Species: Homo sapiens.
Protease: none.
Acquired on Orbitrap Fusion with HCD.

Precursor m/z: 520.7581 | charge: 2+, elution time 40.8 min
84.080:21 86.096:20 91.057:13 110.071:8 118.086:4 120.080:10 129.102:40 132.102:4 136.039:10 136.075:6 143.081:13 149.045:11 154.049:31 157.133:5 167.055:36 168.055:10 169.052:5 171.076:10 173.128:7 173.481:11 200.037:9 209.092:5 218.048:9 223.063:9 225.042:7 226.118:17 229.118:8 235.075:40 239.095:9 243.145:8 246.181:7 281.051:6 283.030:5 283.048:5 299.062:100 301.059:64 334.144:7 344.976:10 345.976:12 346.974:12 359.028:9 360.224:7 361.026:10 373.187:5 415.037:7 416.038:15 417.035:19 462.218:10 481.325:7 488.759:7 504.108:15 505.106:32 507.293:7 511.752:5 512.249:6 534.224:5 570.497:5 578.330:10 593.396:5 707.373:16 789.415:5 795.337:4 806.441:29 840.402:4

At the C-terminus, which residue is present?
Leucine or isoleucine, i.e. L/I.

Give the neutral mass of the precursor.
Result 1039.502 Da; calc: (m/z − 1.00728) × 2.

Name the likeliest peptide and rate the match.
- SM[+15.9949]VEFNGKL: 98%

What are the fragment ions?
235.08 b2, 806.44 y7, 84.08 K-NH3 immonium, 86.10 L/I immonium, 707.37 y6, 171.08 b2-CH4SO, 120.08 F immonium, 578.33 y5, 334.14 b3, 488.76 parent-CH4SO++, 512.25 parent-NH3++, 789.42 y7-NH3, 511.75 parent-H2O++, 132.10 y1

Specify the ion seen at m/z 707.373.
m/z 707.373 corresponds to y6, i.e. the last 6 residues (EFNGKL), charge 1+.

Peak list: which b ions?
b2 and b3.

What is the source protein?
DNA damage-binding protein 1 (DDB1, Q16531), residues 872 to 880.

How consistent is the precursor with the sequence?
Error +0.8 ppm vs. calculated m/z 520.7577.